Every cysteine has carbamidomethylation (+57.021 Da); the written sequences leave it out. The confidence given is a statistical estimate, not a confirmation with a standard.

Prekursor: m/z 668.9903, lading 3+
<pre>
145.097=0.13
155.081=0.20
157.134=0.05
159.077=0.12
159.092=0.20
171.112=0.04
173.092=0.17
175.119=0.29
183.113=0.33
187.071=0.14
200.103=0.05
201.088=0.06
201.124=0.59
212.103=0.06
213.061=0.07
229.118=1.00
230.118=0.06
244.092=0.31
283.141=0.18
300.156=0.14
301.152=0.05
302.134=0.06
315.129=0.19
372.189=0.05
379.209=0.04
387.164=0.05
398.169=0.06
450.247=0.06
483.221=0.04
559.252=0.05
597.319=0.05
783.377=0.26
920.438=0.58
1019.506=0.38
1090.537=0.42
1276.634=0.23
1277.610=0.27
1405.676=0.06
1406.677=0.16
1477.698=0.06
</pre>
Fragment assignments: 145.10 (internal-AT-28); 155.08 (internal-AT-18); 159.08 (internal-DA-28); 159.09 (imm(W)); 171.11 (internal-AV); 173.09 (internal-AT); 175.12 (y1); 187.07 (internal-DA); 200.10 (internal-AGA); 201.09 (internal-AE); 201.12 (a2); 229.12 (b2); 244.09 (internal-DAG); 300.16 (b3); 301.15 (internal-AGAT); 302.13 (internal-TAE); 315.13 (internal-DAGA); 379.21 (y3); 387.16 (internal-AEW); 450.25 (y4); 597.32 (y5); 783.38 (y7); 920.44 (y8); 1019.51 (y9); 1090.54 (y10); 1276.63 (y11); 1405.68 (y12)
Peptide matches:
#1 IDAGATAEWAVHDAFAGFR (weak, 50%)
#2 LDAGATAEWAVHDAFAGFR (weak, 50%)
The I/L forms fit the peaks equally well.
Observed mass: 2003.949 Da

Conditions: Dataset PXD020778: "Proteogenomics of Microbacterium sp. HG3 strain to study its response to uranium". Sample origin: Microbacterium sp. Sample details: strain: HG3. For digestion, trypsin was used. The instrument in this experiment was Q Exactive HF.